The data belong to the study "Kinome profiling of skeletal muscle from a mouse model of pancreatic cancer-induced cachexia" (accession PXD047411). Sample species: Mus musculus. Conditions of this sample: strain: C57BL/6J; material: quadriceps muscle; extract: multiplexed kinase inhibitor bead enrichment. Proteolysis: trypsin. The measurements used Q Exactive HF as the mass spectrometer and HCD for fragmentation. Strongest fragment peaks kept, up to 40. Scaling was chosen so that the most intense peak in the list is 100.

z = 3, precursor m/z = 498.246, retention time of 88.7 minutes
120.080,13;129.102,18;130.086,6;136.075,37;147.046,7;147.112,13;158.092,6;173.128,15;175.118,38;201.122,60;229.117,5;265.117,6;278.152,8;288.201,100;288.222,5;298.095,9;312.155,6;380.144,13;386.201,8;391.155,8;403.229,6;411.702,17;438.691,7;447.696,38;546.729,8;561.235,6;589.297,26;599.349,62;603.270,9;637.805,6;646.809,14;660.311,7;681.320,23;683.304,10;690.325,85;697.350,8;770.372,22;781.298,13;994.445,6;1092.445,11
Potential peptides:
1) ISDAVAALDPVDLR plus a calcium ion in place of two protons (+37.947 Da), site not determined	fairly confident
Protein's organism: Mus musculus; Measured neutral mass: 1491.716 Da
Fragment assignments:
m/z 158.092: y_1-NH3
m/z 173.128: a_2
m/z 175.118: y_1
m/z 201.122: b_2
m/z 229.117: int DL
m/z 288.201: y_2
m/z 312.155: int PVD
m/z 386.201: y_3-NH3
m/z 403.229: y_3
m/z 589.297: y_11++
m/z 599.349: y_5
m/z 637.805: y_12-H2O++
m/z 646.809: y_12++
m/z 681.320: y_13-H2O++
m/z 690.325: y_13++